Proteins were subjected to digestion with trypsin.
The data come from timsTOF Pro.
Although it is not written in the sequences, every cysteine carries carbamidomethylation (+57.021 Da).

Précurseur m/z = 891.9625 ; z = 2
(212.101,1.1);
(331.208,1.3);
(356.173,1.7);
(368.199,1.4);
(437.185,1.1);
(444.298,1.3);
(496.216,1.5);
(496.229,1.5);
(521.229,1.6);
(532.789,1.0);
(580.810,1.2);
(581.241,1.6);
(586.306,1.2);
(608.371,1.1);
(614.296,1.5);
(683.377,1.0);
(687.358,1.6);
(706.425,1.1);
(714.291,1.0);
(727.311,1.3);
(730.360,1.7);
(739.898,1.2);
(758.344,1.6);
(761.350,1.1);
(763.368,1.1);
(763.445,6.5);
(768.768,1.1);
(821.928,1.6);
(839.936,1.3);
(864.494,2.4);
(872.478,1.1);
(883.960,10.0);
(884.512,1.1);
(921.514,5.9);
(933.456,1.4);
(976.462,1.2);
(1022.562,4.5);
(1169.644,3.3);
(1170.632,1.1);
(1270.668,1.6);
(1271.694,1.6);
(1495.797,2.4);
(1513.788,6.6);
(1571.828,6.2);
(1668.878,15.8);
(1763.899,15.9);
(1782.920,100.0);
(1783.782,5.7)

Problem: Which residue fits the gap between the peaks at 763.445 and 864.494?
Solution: Between the peaks lies a gap of 101.049, matching threonine (T), for which the residue mass is 101.048.

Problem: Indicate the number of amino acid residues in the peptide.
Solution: Residues: 17.

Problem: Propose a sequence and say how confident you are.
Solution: NPGPFTFTGTGVYIVGR
Estimated confidence: 0.99

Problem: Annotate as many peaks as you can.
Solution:
331.208  y3
444.298  y4
706.425  y6
763.445  y7
864.494  y8
921.514  y9
1022.562  y10
1169.644  y11
1270.668  y12
1571.828  y15
1668.878  y16
212.101  b2
614.296  b6
761.350  b7
496.216  b5-NH3
1782.920  precursor

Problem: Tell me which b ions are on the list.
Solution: b2, b6 and b7.

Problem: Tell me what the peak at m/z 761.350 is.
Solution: The m/z 761.350 peak is b7, meaning the first 7 residues (NPGPFTF), charge 1+.

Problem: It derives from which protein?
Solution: Hydroxyacylglutathione hydrolase (CCNA_00971, A0A0H3C530), residues 29 to 45.